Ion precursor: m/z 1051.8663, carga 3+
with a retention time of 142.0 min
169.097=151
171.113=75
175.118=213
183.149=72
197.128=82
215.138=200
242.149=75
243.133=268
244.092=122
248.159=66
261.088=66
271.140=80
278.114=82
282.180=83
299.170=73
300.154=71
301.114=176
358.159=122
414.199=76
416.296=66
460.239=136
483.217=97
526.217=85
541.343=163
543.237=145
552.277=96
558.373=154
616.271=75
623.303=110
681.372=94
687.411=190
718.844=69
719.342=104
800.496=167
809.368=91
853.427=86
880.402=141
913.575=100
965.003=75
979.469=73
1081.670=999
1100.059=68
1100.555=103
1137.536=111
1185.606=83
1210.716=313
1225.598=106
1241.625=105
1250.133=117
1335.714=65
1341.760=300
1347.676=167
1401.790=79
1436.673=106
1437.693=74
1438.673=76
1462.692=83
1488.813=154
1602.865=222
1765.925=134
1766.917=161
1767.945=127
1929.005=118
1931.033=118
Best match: LEDQGIEGLGNVYYNFMEPALIEAALKR
Posterior probability: 99%
Modified residues: none; Elemental formula: C142H221N35O44S; Theoretical neutral mass: 3152.5852 Da; Error: -2.6 ppm; Bonds covered: 17 of 27; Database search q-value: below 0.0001; Protein: Phosphoenolpyruvate carboxykinase (ATP) (pckA, Q5LVJ2); Protein positions: 12-39
What each peak is:
169.097=151 "internal PA"
171.113=75 "internal GI"
175.118=213 "y1"
183.149=72 "?"
197.128=82 "?"
215.138=200 "a2"
242.149=75 "?"
243.133=268 "b2"
244.092=122 "internal DQ"
248.159=66 "?"
261.088=66 "internal ME"
271.140=80 "internal GNV"
278.114=82 "internal YN"
282.180=83 "internal PAL"
299.170=73 "internal QGI"
300.154=71 "internal GIE"
301.114=176 "internal DQG"
358.159=122 "b3"
414.199=76 "internal DQGI"
416.296=66 "y3"
460.239=136 "?"
483.217=97 "?"
526.217=85 "b5-NH3"
541.343=163 "y10^2+"
543.237=145 "b5"
552.277=96 "?"
558.373=154 "y5"
616.271=75 "?"
623.303=110 "?"
681.372=94 "?"
687.411=190 "y6"
718.844=69 "?"
719.342=104 "?"
800.496=167 "y7"
809.368=91 "?"
853.427=86 "?"
880.402=141 "?"
913.575=100 "y8"
965.003=75 "y16^2+"
979.469=73 "?"
1081.670=999 "y10"
1100.059=68 "y19^2+"
1100.555=103 "y19^2+ iso1"
1137.536=111 "?"
1185.606=83 "?"
1210.716=313 "y11"
1225.598=106 "b12"
1241.625=105 "?"
1250.133=117 "?"
1335.714=65 "?"
1341.760=300 "y12"
1347.676=167 "?"
1401.790=79 "?"
1436.673=106 "?"
1437.693=74 "?"
1438.673=76 "?"
1462.692=83 "?"
1488.813=154 "y13"
1602.865=222 "y14"
1765.925=134 "y15"
1766.917=161 "y15 iso1"
1767.945=127 "?"
1929.005=118 "y16"
1931.033=118 "?"

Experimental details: Organisms in this study: Alteromonas macleodii and Ruegeria pomeroyi DSS-3. The sample: strain: DSS-3; material: cells; medium: glucose + acetate. Proteins were digested with trypsin. The mass spectrometer was Orbitrap Fusion.